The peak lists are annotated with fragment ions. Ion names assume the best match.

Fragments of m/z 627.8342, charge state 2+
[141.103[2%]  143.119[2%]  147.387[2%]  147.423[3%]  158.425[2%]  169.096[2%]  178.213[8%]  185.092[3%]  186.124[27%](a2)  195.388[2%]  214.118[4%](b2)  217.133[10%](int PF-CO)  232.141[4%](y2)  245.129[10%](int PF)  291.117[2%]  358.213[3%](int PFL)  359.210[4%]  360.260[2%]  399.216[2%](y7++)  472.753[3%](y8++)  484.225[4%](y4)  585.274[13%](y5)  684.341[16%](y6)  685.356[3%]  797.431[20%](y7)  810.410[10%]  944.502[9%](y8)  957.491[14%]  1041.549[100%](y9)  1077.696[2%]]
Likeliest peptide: NVPFLVTHDGR
Certainty: 0.99
PTMs: none; Chemical formula: C56H87N17O16; Theoretical neutral mass: 1253.6517 Da; Order not shown by the fragments: N1-V2, H8-D9, G10-R11

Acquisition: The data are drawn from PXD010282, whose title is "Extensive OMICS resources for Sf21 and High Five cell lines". The study's record names Spodoptera frugiperda and Trichoplusia ni. Sample details: strain: High Five; material: cells; extract: tryptic peptides, high pH reversed-phase prefractionated; method: MaxQuant Andromeda peak list, HCD FTMS. Digestion enzyme: trypsin. The peak lists were processed by MaxQuant, which moves fragments of known charge to their 1+ m/z.